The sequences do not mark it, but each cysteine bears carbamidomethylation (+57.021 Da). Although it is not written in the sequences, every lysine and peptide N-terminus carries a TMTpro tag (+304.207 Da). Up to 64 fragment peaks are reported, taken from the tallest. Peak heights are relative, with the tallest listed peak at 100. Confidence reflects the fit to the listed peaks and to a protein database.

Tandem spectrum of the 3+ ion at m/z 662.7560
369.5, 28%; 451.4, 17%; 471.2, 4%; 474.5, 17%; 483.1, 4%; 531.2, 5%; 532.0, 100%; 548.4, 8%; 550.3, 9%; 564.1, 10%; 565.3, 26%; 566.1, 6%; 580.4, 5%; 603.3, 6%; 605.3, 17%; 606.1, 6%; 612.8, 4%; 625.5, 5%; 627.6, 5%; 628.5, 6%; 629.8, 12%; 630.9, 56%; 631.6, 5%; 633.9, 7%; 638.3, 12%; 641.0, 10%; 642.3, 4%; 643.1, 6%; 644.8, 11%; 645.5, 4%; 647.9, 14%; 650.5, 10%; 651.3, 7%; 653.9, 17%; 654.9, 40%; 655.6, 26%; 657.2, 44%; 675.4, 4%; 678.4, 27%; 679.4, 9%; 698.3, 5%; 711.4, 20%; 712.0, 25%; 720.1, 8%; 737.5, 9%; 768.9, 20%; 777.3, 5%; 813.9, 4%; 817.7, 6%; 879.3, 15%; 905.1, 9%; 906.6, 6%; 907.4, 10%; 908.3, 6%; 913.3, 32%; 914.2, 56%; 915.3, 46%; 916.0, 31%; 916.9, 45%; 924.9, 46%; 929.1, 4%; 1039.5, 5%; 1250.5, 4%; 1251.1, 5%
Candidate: KPIDFVLNK
Conf.: 0.99
Modified residues: only the fixed ones
Formula: C75[13C]21H159N15[15N]6O22
Error: -1.7 ppm
Cleavages seen: 7 of 8
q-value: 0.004
Protein's organism: Homo sapiens
Neutral mass: 1985.246 Da
Marked peaks: 451.4 = y1+ | 565.3 = y2+ | 678.4 = y3+ | 924.9 = y5+ | 1039.5 = y6+ | 625.5 = y8++ | 737.5 = b1+ | 369.5 = b1++ | 474.5 = b3++ | 532.0 = b4++ | 605.3 = b5++ | 654.9 = b6++ | 711.4 = b7++ | 768.9 = b8++ | 548.4 = y2-NH3+ | 657.2 = parent-H2O+++ | 679.4 = y3+ isotope

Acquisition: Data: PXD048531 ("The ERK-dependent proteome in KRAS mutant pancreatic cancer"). The sample originates from Homo sapiens. The study maps ERK-dependent protein and phosphosite changes in KRAS mutant pancreatic cancer cell lines treated with the selective ERK1/2 inhibitor SCH772984 or DMSO for 1 and 24 h. Each cell line forms one TMTpro 16-plex set (quadruplicates per condition and time), fractionated by high-pH reversed phase and analysed for global proteome and Fe-NTA/TiO2-enriched phosphoproteome. Sample details: material: cultured cells; health: pancreatic ductal adenocarcinoma (KRAS mutant); extract: total peptides (global proteome); multiplexed conditions: SCH772984 1 uM vs vehicle (DMSO), 1 h and 24 h; fraction: 8. Digestion protease: trypsin. Setup: Orbitrap Fusion Lumos, CID. Fragment masses are of low resolution, good to about 0.5 m/z.